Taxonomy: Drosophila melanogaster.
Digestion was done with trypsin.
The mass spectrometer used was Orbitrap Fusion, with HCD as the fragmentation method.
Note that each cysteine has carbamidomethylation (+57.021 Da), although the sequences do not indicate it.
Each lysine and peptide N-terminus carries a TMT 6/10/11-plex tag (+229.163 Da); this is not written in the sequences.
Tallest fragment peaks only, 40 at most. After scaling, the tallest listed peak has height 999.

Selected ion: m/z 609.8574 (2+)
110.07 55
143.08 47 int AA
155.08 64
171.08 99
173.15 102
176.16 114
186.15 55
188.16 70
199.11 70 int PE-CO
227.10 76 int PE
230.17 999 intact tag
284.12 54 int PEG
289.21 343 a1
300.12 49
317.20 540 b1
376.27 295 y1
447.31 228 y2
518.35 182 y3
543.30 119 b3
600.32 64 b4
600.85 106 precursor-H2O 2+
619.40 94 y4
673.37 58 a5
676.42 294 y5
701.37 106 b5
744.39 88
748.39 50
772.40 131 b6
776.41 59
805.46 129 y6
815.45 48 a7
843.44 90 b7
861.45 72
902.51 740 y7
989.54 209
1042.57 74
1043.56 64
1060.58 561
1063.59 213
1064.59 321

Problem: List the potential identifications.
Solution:
* SPEGTAAK (0.99)

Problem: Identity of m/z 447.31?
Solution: That's y2 at m/z 447.31, in other words the last 2 residues (AK), charge 1+.

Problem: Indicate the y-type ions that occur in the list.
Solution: y1, y2, y3, y4, y5, y6 and y7.

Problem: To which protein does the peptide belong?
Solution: Jitterbug, isoform N (jbug, A0A0B4KFF9), residues 39 to 46 (other genes whose proteins hold it: 1).

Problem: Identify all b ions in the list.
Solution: b1, b3, b4, b5, b6 and b7.